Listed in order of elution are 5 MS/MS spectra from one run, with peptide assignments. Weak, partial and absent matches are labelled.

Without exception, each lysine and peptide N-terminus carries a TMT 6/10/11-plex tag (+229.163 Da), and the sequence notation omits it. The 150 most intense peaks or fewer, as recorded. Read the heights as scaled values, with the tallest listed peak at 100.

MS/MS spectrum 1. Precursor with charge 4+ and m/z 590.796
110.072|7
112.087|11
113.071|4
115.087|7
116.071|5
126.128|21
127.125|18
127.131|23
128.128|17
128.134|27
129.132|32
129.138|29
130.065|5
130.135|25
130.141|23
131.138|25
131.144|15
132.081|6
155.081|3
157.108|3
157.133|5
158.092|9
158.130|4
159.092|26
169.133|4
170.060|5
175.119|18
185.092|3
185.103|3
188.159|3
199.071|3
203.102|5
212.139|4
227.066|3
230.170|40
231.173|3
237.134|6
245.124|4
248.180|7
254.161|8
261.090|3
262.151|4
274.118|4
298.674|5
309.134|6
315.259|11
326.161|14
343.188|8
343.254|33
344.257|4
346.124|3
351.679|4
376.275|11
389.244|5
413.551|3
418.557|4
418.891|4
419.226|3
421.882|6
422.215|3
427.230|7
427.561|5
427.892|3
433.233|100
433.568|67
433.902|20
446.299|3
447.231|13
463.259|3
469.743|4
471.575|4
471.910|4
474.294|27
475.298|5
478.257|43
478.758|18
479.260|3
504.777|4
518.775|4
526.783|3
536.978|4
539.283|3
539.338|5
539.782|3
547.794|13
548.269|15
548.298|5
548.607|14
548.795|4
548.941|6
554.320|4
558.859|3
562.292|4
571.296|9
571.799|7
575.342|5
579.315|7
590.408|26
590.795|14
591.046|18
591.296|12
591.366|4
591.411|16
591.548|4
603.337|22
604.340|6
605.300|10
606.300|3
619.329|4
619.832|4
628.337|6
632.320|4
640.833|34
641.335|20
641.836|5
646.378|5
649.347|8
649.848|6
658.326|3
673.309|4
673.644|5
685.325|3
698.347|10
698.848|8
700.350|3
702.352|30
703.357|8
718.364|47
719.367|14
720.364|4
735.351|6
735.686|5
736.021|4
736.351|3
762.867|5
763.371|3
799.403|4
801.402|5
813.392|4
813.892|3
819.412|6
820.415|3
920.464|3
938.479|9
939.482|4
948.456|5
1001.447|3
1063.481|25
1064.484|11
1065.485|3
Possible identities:
#1 LMEDTEDWRPRPGTGQSR | 0.99
Elemental formula: C96[13C]4H159N30[15N]O33S; Bond coverage: 13 of 17; Observed mass: 2359.155 Da
What each peak is: 112.087 R-NH3 immonium; 126.128 reporter; 127.125 reporter; 127.131 reporter; 128.128 reporter; 128.134 reporter; 129.132 reporter; 129.138 reporter; 130.135 reporter; 130.141 reporter; 131.138 reporter; 131.144 reporter; 155.081 PG internal; 157.108 y1-H2O+; 158.092 y1-NH3+; 159.092 W immonium; 175.119 y1+; 230.170 whole tag; 231.173 whole tag M+1; 245.124 y2-NH3+; 254.161 RP internal; 261.090 ME internal; 262.151 y2+; 315.259 a1+; 343.188 WR internal; 343.254 b1+; 344.257 b1+ M+1; 346.124 EDT internal; 351.679 y7++; 433.233 y11+++; 433.568 y11+++ M+1; 433.902 y11+++ M+2; 446.299 a2+; 447.231 y4+; 469.743 y9-NH3++; 471.575 y12+++; 471.910 y12+++ M+1; 474.294 b2+; 475.298 b2+ M+1; 478.257 y9++; 478.758 y9++ M+1; 479.260 y9++ M+2; 547.794 y10-NH3++; 548.298 y10-NH3++ M+1; 548.795 y10-NH3++ M+2; 575.342 a3+; 590.795 prec++++; 591.046 prec++++ M+1; 591.296 prec++++ M+2; 591.548 prec++++ M+3; 603.337 b3+; 604.340 b3+ M+1; 605.300 y6+; 606.300 y6+ M+1; 640.833 y11-NH3++; 641.335 y11-NH3++ M+1; 641.836 y11-NH3++ M+2; 649.347 y11++; 649.848 y11++ M+1; 673.309 y17+++; 673.644 y17+++ M+1; 685.325 y7-NH3+; 698.347 y12-NH3++; 698.848 y12-NH3++ M+1; 700.350 b16+++; 702.352 y7+; 703.357 y7+ M+1; 718.364 b4+; 719.367 b4+ M+1; 762.867 y13-NH3++; 763.371 y13-NH3++ M+1; 801.402 b5-H2O+; 813.392 y14-NH3++; 813.892 y14-NH3++ M+1; 819.412 b5+; 820.415 b5+ M+1; 920.464 a6+; 938.479 y9-NH3+; 939.482 y9-NH3+ M+1; 948.456 b6+; 1063.481 b7+; 1064.484 b7+ M+1; 1065.485 b7+ M+2

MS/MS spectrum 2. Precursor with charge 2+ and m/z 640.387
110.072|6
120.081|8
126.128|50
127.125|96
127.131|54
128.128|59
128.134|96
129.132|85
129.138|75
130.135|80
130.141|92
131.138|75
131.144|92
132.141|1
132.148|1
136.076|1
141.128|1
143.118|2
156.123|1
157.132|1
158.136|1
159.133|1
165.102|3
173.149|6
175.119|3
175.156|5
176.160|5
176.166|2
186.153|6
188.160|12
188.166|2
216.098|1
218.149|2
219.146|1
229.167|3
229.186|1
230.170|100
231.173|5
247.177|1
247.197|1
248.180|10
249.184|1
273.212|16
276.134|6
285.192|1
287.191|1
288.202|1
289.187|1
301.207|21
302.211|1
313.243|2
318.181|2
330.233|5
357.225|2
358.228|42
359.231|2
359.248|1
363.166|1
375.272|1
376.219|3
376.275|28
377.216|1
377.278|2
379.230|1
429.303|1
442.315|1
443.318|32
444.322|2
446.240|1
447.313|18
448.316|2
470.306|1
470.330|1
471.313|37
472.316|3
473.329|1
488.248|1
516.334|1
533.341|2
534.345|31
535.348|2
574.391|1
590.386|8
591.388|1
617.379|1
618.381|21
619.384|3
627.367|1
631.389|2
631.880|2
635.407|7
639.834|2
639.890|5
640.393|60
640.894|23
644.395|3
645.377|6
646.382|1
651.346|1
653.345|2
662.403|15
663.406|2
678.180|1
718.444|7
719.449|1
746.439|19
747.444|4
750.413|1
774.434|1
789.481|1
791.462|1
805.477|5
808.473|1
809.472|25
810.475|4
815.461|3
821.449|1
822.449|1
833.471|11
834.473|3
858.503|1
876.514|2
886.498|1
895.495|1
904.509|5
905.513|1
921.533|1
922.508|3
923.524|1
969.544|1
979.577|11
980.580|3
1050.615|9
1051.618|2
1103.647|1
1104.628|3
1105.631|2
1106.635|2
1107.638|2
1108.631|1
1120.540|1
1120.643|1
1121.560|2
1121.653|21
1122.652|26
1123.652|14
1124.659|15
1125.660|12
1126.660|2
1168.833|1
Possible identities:
#1 SSLQTSAK | 0.70
#2 something unlisted | 0.30
Observed mass: 1278.759 Da
What each peak is: 126.128 reporter; 127.125 reporter; 127.131 reporter; 128.128 reporter; 128.134 reporter; 129.132 reporter; 129.138 reporter; 130.135 reporter; 130.141 reporter; 131.138 reporter; 131.144 reporter; 132.141 reporter M+1; 132.148 reporter M+1; 230.170 whole tag; 231.173 whole tag M+1; 359.248 y1-NH3+; 376.275 y1+; 377.278 y1+ M+1; 429.303 y2-H2O+; 447.313 y2+; 448.316 y2+ M+1; 516.334 y3-H2O+; 534.345 y3+; 535.348 y3+ M+1; 617.379 y4-H2O+; 627.367 b4-H2O+; 631.880 prec-NH3++; 645.377 b4+; 646.382 b4+ M+1

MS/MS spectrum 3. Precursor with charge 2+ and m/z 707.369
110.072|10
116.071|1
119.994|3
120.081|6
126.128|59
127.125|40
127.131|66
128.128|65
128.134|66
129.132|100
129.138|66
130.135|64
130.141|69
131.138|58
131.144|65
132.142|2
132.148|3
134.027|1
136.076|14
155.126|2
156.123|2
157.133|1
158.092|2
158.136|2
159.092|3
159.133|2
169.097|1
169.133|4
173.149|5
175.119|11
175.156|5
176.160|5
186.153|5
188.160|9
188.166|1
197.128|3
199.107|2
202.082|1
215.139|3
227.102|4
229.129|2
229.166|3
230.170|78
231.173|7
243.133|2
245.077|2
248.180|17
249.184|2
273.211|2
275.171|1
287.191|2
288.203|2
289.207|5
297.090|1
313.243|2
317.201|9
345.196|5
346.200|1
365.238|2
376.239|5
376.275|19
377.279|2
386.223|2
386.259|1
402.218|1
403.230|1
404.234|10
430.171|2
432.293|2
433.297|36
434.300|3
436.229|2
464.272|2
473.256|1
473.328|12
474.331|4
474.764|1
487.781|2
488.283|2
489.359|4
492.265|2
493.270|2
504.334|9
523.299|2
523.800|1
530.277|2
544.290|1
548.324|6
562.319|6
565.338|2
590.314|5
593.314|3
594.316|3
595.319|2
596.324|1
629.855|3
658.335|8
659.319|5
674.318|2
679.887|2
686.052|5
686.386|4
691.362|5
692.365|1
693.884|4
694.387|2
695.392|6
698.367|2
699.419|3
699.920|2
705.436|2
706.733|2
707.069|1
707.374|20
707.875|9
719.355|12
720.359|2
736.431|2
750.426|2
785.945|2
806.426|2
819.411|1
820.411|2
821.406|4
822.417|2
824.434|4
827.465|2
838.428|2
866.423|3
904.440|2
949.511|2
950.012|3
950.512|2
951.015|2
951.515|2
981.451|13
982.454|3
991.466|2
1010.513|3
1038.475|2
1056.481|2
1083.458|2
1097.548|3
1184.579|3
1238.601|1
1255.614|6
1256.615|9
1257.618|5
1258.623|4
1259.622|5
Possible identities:
#1 SSWEFDGK | 0.99
Elemental formula: C59[13C]8H98N12[15N]2O19; Bond coverage: 7 of 7; Observed mass: 1412.723 Da
What each peak is: 120.081 F immonium; 126.128 reporter; 127.125 reporter; 127.131 reporter; 128.128 reporter; 128.134 reporter; 129.132 reporter; 129.138 reporter; 130.135 reporter; 130.141 reporter; 131.138 reporter; 131.144 reporter; 132.142 reporter M+1; 132.148 reporter M+1; 159.092 W immonium; 230.170 whole tag; 231.173 whole tag M+1; 289.207 a1+; 317.201 b1+; 376.239 a2+; 376.275 y1+; 377.279 y1+ M+1; 386.223 b2-H2O+; 404.234 b2+; 433.297 y2+; 434.300 y2+ M+1; 548.324 y3+; 562.319 a3+; 590.314 b3+; 691.362 a4+; 692.365 a4+ M+1; 695.392 y4+; 698.367 prec-H2O++; 707.374 prec++; 707.875 prec++ M+1; 719.355 b4+; 720.359 b4+ M+1; 806.426 y5-H2O+; 824.434 y5+; 838.428 a5+; 866.423 b5+; 981.451 b6+; 982.454 b6+ M+1; 1010.513 y6+; 1038.475 b7+; 1097.548 y7+

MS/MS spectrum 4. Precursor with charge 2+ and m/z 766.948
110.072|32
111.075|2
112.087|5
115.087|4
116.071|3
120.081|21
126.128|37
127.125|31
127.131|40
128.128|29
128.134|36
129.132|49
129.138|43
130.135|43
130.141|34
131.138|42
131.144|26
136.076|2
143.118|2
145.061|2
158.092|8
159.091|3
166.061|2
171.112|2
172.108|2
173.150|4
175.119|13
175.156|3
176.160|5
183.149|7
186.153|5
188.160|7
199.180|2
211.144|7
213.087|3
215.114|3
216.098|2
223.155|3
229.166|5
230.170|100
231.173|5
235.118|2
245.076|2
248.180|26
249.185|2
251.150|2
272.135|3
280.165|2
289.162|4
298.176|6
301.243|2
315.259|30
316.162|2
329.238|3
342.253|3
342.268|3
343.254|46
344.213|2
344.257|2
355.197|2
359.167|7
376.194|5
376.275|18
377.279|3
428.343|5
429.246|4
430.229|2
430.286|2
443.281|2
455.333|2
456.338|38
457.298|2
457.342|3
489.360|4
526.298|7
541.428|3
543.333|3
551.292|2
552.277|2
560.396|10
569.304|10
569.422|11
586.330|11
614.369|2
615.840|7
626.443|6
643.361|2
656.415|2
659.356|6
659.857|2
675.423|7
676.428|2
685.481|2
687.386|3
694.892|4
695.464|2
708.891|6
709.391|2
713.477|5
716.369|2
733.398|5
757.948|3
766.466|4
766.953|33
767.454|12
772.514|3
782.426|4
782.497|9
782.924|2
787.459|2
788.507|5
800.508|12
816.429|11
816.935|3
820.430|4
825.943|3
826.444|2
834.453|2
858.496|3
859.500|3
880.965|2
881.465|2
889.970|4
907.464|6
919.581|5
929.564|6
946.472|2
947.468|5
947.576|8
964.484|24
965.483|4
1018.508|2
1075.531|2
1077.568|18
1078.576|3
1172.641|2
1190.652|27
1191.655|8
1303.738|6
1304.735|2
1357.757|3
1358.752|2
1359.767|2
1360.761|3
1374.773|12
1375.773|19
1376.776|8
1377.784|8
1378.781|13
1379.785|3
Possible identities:
#1 ILIGSSFPLSGGR | 0.99
Elemental formula: C67[13C]4H118N17[15N]O19; Bond coverage: 10 of 12; Observed mass: 1531.881 Da
What each peak is: 112.087 R-NH3 immonium; 120.081 F immonium; 126.128 reporter; 127.125 reporter; 127.131 reporter; 128.128 reporter; 128.134 reporter; 129.132 reporter; 129.138 reporter; 130.135 reporter; 130.141 reporter; 131.138 reporter; 131.144 reporter; 143.118 IG-CO internal; 145.061 GS internal; 158.092 y1-NH3+; 171.112 IG internal; 175.119 y1+; 183.149 PL-CO internal; 211.144 PL internal; 215.114 y2-NH3+; 230.170 whole tag; 231.173 whole tag M+1; 272.135 y3-NH3+; 280.165 PLS-H2O internal; 289.162 y3+; 298.176 PLS internal; 315.259 a1+; 343.254 b1+; 344.257 b1+ M+1; 355.197 PLSG internal; 359.167 y4-NH3+; 376.194 y4+; 428.343 a2+; 456.338 b2+; 457.342 b2+ M+1; 541.428 a3+; 569.304 y6-NH3+; 569.422 b3+; 586.330 y6+; 626.443 b4+; 685.481 a5+; 695.464 b5-H2O+; 713.477 b5+; 716.369 y7-NH3+; 733.398 y7+; 757.948 prec-H2O++; 766.953 prec++; 767.454 prec++ M+1; 772.514 a6+; 782.497 b6-H2O+; 800.508 b6+; 820.430 y8+; 907.464 y9+; 919.581 a7+; 929.564 b7-H2O+; 946.472 y10-H2O+; 947.576 b7+; 964.484 y10+; 965.483 y10+ M+1; 1077.568 y11+; 1078.576 y11+ M+1; 1172.641 y12-H2O+; 1190.652 y12+; 1191.655 y12+ M+1

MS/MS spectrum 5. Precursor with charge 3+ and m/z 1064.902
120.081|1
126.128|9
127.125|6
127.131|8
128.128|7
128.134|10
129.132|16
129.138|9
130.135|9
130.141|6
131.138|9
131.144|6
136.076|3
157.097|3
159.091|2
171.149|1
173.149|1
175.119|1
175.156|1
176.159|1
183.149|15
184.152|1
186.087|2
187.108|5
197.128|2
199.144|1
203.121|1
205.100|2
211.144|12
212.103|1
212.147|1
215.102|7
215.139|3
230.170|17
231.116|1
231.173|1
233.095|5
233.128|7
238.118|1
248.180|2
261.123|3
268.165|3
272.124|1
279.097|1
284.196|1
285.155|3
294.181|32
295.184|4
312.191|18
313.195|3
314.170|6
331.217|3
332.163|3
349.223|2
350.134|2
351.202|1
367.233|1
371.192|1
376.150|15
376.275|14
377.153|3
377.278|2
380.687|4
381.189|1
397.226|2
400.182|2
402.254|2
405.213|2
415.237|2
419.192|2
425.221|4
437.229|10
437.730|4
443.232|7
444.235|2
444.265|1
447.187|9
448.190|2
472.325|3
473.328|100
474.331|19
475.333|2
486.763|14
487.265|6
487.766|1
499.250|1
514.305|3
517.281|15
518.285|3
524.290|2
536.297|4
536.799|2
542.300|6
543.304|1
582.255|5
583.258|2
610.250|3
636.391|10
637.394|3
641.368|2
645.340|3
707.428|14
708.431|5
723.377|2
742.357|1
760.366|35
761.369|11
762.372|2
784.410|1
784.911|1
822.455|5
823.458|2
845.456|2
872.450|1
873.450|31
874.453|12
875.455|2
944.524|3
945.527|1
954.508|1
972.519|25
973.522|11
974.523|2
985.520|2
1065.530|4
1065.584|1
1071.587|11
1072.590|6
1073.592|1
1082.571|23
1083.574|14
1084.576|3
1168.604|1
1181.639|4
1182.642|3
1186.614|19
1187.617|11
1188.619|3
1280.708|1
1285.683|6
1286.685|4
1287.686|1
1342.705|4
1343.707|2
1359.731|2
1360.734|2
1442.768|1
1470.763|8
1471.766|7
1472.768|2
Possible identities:
#1 TADQDLVVDVGQPLTMVVPYDAYPK | 0.99
Elemental formula: C139[13C]8H232N30[15N]2O44S; Bond coverage: 21 of 24; Observed mass: 3191.684 Da
What each peak is: 126.128 reporter; 127.125 reporter; 127.131 reporter; 128.128 reporter; 128.134 reporter; 129.132 reporter; 129.138 reporter; 130.135 reporter; 130.141 reporter; 131.138 reporter; 131.144 reporter; 136.076 Y immonium; 157.097 VG internal; 171.149 VV-CO internal; 183.149 PL-CO internal; 184.152 PL-CO internal M+1; 186.087 GQ internal; 187.108 VD-CO internal; 197.128 VP internal; 199.144 VV internal; 203.121 MV-CO internal; 205.100 TM-CO internal; 211.144 PL internal; 212.147 PL internal M+1; 215.102 VD internal; 215.139 LT internal; 230.170 whole tag; 231.116 MV internal; 231.173 whole tag M+1; 233.095 TM internal; 233.128 PY-CO internal; 261.123 PY internal; 272.124 DVG internal; 279.097 YD internal; 285.155 VGQ internal; 294.181 PLT-H2O internal; 295.184 PLT-H2O internal M+1; 312.191 PLT internal; 313.195 PLT internal M+1; 314.170 VVD internal; 331.217 b1+; 332.163 TMV internal; 350.134 YDA internal; 371.192 VDVG internal; 376.150 PYD internal; 376.275 y1+; 377.153 PYD internal M+1; 377.278 y1+ M+1; 400.182 DVGQ internal; 402.254 b2+; 443.232 PLTM internal; 444.235 PLTM internal M+1; 447.187 PYDA internal; 448.190 PYDA internal M+1; 473.328 y2+; 474.331 y2+ M+1; 475.333 y2+ M+2; 517.281 b3+; 518.285 b3+ M+1; 542.300 PLTMV internal; 543.304 PLTMV internal M+1; 610.250 PYDAY internal; 636.391 y3+; 637.394 y3+ M+1; 641.368 PLTMVV internal; 645.340 b4+; 707.428 y4+; 708.431 y4+ M+1; 742.357 b5-H2O+; 760.366 b5+; 761.369 b5+ M+1; 762.372 b5+ M+2; 822.455 y5+; 823.458 y5+ M+1; 845.456 a6+; 873.450 b6+; 874.453 b6+ M+1; 875.455 b6+ M+2; 944.524 a7+; 945.527 a7+ M+1; 954.508 y15++; 972.519 b7+; 973.522 b7+ M+1; 974.523 b7+ M+2; 985.520 y6+; 1071.587 b8+; 1072.590 b8+ M+1; 1073.592 b8+ M+2; 1082.571 y7+; 1083.574 y7+ M+1; 1084.576 y7+ M+2; 1168.604 b9-H2O+; 1181.639 y8+; 1182.642 y8+ M+1; 1186.614 b9+; 1187.617 b9+ M+1; 1188.619 b9+ M+2; 1280.708 y9+; 1285.683 b10+; 1286.685 b10+ M+1; 1287.686 b10+ M+2; 1342.705 b11+; 1343.707 b11+ M+1; 1442.768 a12+; 1470.763 b12+; 1471.766 b12+ M+1; 1472.768 b12+ M+2

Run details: Sample source (organism): Equus caballus. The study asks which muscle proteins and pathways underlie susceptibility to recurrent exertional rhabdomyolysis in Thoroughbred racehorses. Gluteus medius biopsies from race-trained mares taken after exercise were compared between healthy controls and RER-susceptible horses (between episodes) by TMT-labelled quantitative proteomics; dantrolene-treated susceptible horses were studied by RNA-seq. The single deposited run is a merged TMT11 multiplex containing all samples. Snap-frozen gluteus medius lysed in RIPA with protease inhibitors, FASP trypsin digestion, TMT11 labelling, fractionation, 125 min PepMap RSLC nanoLC, Q Exactive HF-X, top-20 HCD (120k MS1, 45k MS2). The sample: strain: Thoroughbred; material: gluteus medius muscle; mixed groups: 5 RER-susceptible and 5 control horses in one TMT11 multiplex. Digestion protease: trypsin.